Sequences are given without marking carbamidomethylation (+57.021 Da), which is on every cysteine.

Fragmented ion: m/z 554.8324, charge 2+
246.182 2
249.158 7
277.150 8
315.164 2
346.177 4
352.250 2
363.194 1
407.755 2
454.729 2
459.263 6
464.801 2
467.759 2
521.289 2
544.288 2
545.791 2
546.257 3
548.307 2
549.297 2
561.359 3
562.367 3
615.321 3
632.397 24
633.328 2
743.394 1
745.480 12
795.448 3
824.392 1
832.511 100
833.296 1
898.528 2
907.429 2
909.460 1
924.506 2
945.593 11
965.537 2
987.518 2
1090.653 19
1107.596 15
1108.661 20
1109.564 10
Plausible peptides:
1) YLSIATK[+86.0368]VK (confidence 85%)
2) none of these (confidence 15%)
Modified residues: hydroxyisobutyrylation on K7
Molecular formula: C52H89N11O15
Calculated mass: 1107.6540 Da
Error: -3.3 ppm
Bond coverage: 6 of 8
Organism: Mus musculus
Order not shown by the fragments: T6-K7, V8-K9
Fragment ions:
246.182: y2+
249.158: a2+
277.150: b2+
346.177: b3-H2O+
407.755: y7-H2O++
459.263: b4-H2O+
548.307: b5+
561.359: y4+
632.397: y5+
745.480: y6+
832.511: y7+
945.593: y8+
1108.661: parent+

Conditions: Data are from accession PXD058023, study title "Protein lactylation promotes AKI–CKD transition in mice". organism=Mus musculus. Sample details: material: kidney. Proteins were digested with trypsin. Note that the instrument was timsTOF Pro. Peaks come from MaxQuant's processed lists, in which most multiply charged fragments are given as 1+.